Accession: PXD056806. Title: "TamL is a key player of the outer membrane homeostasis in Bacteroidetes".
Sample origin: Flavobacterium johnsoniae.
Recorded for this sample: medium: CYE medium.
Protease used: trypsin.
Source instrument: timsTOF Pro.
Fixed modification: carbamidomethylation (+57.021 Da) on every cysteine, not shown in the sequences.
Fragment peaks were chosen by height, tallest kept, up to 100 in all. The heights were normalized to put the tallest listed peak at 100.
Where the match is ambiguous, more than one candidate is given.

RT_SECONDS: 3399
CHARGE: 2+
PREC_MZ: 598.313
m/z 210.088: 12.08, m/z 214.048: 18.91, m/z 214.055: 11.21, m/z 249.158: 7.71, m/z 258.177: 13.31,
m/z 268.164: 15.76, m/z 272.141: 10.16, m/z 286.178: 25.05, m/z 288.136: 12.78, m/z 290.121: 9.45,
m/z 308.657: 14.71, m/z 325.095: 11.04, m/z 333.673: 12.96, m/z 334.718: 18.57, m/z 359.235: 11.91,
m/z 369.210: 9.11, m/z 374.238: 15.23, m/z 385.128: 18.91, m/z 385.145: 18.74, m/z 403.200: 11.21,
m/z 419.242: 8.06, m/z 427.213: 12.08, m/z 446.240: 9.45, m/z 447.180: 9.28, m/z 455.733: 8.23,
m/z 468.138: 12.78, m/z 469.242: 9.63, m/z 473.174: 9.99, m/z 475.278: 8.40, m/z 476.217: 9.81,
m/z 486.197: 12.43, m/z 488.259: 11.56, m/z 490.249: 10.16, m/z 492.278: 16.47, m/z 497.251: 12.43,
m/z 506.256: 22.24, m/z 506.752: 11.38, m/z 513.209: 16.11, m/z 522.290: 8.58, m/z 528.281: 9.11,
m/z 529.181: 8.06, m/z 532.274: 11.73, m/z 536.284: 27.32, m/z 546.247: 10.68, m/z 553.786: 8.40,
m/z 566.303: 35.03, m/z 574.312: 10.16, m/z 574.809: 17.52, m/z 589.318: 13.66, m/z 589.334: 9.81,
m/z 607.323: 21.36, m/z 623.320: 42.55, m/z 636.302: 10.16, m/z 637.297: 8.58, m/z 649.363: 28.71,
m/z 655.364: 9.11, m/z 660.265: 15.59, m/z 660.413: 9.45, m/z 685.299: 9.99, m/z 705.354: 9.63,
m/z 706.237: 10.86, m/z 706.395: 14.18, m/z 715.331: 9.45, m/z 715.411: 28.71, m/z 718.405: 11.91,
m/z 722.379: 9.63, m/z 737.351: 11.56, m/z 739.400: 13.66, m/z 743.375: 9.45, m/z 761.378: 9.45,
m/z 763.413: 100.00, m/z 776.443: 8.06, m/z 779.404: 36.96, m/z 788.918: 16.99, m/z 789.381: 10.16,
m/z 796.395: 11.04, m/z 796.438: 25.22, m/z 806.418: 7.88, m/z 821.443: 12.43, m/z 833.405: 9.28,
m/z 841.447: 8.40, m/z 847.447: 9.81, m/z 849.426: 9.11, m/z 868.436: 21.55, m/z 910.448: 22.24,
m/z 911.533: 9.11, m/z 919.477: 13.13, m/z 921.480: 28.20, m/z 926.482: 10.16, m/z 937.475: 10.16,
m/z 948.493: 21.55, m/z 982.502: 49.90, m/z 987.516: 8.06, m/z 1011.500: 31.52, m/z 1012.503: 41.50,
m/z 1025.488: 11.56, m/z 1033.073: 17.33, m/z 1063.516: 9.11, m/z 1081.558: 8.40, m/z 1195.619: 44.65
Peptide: AITMGVSTIM[Oxidation]R (75%); or AITM[Oxidation]GVSTIMR (20%)
Neutral mass: 1194.611 Da
Interpreted peaks, assuming the first:
- 536.284: y4+
- 623.320: y5+
- 722.379: y6+
- 779.404: y7+
- 910.448: y8+
- 455.733: y8++
- 1011.500: y9+
- 506.256: y9++
- 286.178: b3+
- 761.378: b8+
- 705.354: y6-NH3+
- 715.411: y7-CH4SO+
- 497.251: y9-H2O++
- 553.786: y10-H2O++
- 268.164: b3-H2O+
- 743.375: b8-H2O+
- 258.177: a3+
- 589.318: prec-H2O++
- 1195.619: prec+
- 288.136: internal MGV
- 403.200: internal ITMG
Apparently also in the isolation window: TNGEFQFNLK, 2+, precursor 599.30. Ions: y3+ 374.238, y5+ 649.363, y6+ 796.438, y8+ 982.502